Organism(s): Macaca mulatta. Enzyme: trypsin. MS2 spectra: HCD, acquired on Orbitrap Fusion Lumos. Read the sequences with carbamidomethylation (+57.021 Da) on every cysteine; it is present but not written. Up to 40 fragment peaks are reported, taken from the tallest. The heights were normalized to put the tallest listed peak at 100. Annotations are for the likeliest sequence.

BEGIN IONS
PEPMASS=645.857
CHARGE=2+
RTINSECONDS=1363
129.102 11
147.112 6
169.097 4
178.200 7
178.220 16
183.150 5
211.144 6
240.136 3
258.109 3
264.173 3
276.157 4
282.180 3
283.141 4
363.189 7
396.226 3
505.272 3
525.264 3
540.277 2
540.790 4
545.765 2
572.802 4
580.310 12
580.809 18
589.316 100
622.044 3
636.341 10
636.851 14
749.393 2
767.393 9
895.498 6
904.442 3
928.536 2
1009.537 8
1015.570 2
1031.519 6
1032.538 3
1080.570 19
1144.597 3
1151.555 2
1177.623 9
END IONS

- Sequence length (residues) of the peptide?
  Peptide length = 11 residues.

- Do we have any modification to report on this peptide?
  Negative.

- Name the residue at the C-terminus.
  Lysine, i.e. K.

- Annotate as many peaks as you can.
  - y1 +K, 147.11
- y2 +E, 276.16
- y3 +S, 363.19
- y6 +EFK, 767.39
- y7 +K, 895.50
- y8 +N, 1009.54
- y8^2, 505.27
- y9 +A, 1080.57
- y9^2, 540.79
- y10 +P, 1177.62
- y10^2, 589.32
- b2 +IP, 211.14
- b3 +A, 282.18
- b4 +N, 396.23
- b8, 928.54
- b9 +S, 1015.57
- b10 +E, 1144.60
- b10^2, 572.80
- y1-H2O, 129.10
- y6-H2O, 749.39
- y10-H2O^2, 580.31
- y10-NH3^2, 580.81
- b3-H2O, 264.17
- b6-NH3, 636.34
- a2, 183.15
- prec-H2O^2, 636.85
- PA internal, 169.10
- PAN internal, 283.14
- PANKE internal, 540.28

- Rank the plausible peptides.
  IPANKEFKSEK, probability 99%

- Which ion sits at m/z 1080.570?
  Peak m/z 1080.570 -> y9: the last 9 residues (ANKEFKSEK), charge 1+.

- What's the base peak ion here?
  m/z 589.316 represents y10^2, namely the last 10 residues (PANKEFKSEK), charge 2+.

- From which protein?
  Complement C3 (C3, H9EXI6), residues 90 to 100; it is shared, with other genes numbering 1.